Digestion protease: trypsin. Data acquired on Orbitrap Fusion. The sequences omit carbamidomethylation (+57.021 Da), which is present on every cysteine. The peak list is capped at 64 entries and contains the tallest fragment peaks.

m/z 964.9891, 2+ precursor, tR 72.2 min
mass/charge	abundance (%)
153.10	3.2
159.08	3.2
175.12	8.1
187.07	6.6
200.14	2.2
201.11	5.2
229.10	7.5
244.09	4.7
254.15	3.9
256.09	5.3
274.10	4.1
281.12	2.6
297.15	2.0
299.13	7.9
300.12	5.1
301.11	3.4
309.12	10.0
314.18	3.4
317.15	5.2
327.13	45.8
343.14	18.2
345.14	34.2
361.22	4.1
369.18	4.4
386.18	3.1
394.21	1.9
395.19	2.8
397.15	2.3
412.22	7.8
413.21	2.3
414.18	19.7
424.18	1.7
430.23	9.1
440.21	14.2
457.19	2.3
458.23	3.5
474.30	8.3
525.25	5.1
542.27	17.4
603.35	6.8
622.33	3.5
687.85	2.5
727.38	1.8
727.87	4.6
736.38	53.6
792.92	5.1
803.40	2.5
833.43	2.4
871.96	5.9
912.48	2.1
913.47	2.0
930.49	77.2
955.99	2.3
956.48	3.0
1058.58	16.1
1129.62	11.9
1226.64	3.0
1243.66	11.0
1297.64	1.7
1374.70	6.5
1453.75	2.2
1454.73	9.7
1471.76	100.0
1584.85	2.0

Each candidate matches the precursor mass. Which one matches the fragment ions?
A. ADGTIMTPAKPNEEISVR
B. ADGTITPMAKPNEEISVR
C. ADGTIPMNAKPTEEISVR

C, which is ADGTIPMNAKPTEEISVR. Matched fragment ions of the b and y series: 14 for A, 14 for B and 21 for C.

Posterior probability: 0.99
Matched peaks: 175.12: y1, 361.22: y3, 474.30: y4, 603.35: y5, 833.43: y7, 930.49: y8, 1058.58: y9, 1129.62: y10, 1243.66: y11, 622.33: y11^2, 1374.70: y12, 687.85: y12^2, 1471.76: y13, 736.38: y13^2, 1584.85: y14, 792.92: y14^2, 871.96: y16^2, 187.07: b2, 244.09: b3, 345.14: b4, 458.23: b5, 912.48: y8-H2O, 913.47: y8-NH3, 1226.64: y11-NH3, 1453.75: y13-H2O, 1454.73: y13-NH3, 727.38: y13-H2O^2, 727.87: y13-NH3^2, 327.13: b4-H2O, 440.21: b5-H2O, 159.08: a2, 430.23: a5, 955.99: precursor-H2O^2, 956.48: precursor-NH3^2, 200.14: internal AK, 201.11: internal PM-CO, 229.10: internal PM, 256.09: internal DGT-H2O, 274.10: internal DGT, 314.18: internal NAK, 343.14: internal PMN, 414.18: internal PMNA, 457.19: internal PTEE, 542.27: internal PMNAK